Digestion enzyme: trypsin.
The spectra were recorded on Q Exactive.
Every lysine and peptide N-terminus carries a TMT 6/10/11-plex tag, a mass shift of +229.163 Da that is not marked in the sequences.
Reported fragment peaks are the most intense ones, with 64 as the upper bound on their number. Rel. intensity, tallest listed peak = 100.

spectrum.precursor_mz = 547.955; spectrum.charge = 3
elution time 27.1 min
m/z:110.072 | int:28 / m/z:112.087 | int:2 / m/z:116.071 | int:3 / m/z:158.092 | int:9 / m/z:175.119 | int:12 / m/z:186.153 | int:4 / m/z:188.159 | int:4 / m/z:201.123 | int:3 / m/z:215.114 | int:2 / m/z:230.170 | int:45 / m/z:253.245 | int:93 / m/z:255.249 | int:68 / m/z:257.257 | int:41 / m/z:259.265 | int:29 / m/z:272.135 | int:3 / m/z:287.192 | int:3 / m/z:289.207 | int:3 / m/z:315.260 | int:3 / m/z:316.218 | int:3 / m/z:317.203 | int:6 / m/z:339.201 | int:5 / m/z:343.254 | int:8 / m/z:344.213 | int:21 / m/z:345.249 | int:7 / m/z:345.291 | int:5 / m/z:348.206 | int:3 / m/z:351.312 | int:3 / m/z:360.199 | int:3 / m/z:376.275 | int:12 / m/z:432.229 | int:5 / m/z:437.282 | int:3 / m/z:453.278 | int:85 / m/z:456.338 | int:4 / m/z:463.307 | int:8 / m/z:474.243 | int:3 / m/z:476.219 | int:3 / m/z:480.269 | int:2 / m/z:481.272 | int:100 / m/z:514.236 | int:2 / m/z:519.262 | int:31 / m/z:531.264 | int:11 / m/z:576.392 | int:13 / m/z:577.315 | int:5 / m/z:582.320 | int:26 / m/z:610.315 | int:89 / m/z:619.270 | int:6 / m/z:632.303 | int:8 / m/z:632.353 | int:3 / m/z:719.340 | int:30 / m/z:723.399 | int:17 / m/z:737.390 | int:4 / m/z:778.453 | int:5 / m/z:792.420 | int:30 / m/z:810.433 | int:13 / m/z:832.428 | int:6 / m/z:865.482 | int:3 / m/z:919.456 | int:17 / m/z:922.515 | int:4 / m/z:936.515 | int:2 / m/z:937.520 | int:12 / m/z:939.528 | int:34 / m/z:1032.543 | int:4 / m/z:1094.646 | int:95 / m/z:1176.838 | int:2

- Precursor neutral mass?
  The m/z less the proton mass (1.00728), all multiplied by 3, is 1640.843 Da.

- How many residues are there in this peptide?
  Length: 15 residues.

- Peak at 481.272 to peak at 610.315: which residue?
  That is a gap of 129.043, so it matches glutamate (E) (residue mass 129.043).

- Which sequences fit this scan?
  GGHELSLSTGNAGGR, secure, 99%

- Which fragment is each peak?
  110.072 is H immonium; 112.087 is R-NH3 immonium; 158.092 is y1-NH3; 175.119 is y1; 201.123 is internal LS; 215.114 is y2-NH3; 230.170 is cleaved tag; 272.135 is y3-NH3; 287.192 is b1; 316.218 is a2; 344.213 is b2; 360.199 is y4; 453.278 is a3; 474.243 is y5; 481.272 is b3; 514.236 is y6-NH3; 531.264 is y6; 582.320 is a4; 610.315 is b4; 719.340 is y8; 723.399 is b5; 792.420 is b6-H2O; 810.433 is b6; 832.428 is y9; 919.456 is y10; 1032.543 is y11

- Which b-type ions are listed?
  b1, b2, b3, b4, b5 and b6.